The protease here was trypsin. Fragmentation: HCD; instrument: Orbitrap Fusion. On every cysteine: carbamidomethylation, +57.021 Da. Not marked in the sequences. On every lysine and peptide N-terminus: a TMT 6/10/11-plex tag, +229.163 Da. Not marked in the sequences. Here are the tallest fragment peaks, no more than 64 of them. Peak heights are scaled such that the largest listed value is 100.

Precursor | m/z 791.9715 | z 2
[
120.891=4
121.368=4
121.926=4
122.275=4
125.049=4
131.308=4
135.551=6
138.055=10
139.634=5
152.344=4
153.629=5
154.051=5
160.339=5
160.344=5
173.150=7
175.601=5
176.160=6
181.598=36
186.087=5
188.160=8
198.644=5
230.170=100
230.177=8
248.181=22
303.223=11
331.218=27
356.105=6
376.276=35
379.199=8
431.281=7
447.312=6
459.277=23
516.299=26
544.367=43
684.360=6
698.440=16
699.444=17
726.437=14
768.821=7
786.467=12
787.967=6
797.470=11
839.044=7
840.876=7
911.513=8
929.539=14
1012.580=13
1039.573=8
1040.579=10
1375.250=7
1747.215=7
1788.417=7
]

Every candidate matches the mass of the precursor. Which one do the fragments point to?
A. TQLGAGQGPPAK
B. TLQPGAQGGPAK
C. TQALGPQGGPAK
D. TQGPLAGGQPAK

Choice D, TQGPLAGGQPAK. In terms of matched b and y ions, the counts are 7 for A, 8 for B, 8 for C and 11 for D.

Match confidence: secure, 99%
Fragment annotation:
  230.17 intact tag
  544.37 y3
  376.28 y1
  331.22 b1
  516.30 b3
  459.28 b2
  698.44 a5
  726.44 b5
  786.47 y6
  303.22 a1
  797.47 b6
  911.51 b8
  1039.57 b9
  431.28 a2
  447.31 y2
  186.09 int(AGG)